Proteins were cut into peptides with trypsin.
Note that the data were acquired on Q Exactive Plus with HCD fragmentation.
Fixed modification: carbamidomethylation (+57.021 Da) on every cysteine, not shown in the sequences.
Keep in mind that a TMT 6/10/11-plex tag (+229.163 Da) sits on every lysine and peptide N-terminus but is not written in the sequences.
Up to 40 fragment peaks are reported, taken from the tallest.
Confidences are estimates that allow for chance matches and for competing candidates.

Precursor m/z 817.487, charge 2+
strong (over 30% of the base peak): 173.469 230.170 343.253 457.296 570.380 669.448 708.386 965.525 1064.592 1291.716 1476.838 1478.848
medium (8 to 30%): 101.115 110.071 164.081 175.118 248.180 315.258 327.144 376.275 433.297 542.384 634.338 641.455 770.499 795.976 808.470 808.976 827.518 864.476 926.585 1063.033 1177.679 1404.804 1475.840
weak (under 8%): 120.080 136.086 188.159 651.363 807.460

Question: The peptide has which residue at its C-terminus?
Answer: Residue: lysine (K).

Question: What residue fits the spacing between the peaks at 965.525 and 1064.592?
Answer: Between the peaks lies a gap of 99.067, matching valine (V), for which the residue mass is 99.068.

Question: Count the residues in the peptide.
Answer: The peptide is 11 residues long.

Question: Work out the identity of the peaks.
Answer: 376.275 = y1 | 433.297 = y2 | 651.363 = y3 | 708.386 = y4 | 807.460 = y5 | 864.476 = y6 | 965.525 = y7 | 1064.592 = y8 | 1177.679 = y9 | 1291.716 = y10 | 343.253 = b1 | 457.296 = b2 | 570.380 = b3 | 669.448 = b4 | 770.499 = b5 | 827.518 = b6 | 926.585 = b7 | 634.338 = y3-NH3 | 315.258 = a1 | 542.384 = a3 | 641.455 = a4 | 808.976 = precursor-NH3^2+ | 230.170 = cleaved tag

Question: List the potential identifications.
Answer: INIVTGVGW(diox)GK
Estimated confidence: very likely, 90%

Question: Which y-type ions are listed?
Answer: y1, y2, y3, y4, y5, y6, y7, y8, y9 and y10.

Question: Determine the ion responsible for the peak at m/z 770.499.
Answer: The peak at m/z 770.499 comes from b5, that is, the first 5 residues (INIVT), charge 1+.

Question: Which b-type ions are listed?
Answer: b1, b2, b3, b4, b5, b6 and b7.